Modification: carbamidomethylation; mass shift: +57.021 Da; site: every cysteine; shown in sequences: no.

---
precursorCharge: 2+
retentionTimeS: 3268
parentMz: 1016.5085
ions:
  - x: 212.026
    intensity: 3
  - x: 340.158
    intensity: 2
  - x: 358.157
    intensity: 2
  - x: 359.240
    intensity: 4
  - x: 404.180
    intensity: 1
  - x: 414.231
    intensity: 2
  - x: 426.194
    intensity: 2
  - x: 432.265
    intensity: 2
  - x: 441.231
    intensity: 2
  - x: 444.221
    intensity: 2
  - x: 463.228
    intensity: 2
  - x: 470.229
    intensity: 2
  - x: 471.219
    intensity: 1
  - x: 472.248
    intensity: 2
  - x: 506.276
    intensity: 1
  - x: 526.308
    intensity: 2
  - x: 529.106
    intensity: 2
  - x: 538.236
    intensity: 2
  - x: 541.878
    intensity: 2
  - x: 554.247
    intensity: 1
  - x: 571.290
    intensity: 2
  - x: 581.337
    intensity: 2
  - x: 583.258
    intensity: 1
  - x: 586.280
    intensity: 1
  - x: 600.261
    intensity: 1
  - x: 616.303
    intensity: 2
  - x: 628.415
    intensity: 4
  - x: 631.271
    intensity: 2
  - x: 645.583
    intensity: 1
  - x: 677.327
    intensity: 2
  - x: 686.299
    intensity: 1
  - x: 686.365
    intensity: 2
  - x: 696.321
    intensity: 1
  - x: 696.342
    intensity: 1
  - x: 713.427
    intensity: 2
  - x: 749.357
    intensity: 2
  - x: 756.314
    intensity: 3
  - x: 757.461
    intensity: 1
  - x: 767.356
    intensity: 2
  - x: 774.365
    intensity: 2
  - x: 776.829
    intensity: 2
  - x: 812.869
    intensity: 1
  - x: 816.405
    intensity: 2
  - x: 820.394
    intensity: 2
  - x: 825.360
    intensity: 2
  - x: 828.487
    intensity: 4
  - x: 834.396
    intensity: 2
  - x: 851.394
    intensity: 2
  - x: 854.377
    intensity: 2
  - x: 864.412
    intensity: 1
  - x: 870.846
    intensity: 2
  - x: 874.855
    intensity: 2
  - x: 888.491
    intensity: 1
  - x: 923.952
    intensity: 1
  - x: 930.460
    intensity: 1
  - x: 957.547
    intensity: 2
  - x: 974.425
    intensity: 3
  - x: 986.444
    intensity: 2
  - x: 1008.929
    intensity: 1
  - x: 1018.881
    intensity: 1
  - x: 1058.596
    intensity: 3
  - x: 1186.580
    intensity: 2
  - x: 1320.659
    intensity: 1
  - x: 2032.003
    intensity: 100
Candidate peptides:
* PTTGNEICTTEAEGVLALR, good, 90%
Modified residues: only the fixed ones; Theoretical neutral mass: 2030.9943 Da; Mass error: +4.0 ppm; Backbone bonds with an ion: 8 of 18; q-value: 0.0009; Specificity: one end was not made by the enzyme
Labelled peaks:
2032.003	parent
828.487	y8
628.415	y6
359.240	y3
974.425	b9
1058.596	y10
957.547	y9
600.261	b6
696.321	b7-NH3
757.461	y7
471.219	b5

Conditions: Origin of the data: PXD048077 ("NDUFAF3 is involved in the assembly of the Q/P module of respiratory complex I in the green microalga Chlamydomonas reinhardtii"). The specimen is from Chlamydomonas reinhardtii. Recorded for this sample: material: purified mitochondria; extract: immunoprecipitation eluate. Digestion: trypsin. MS used: Q Exactive.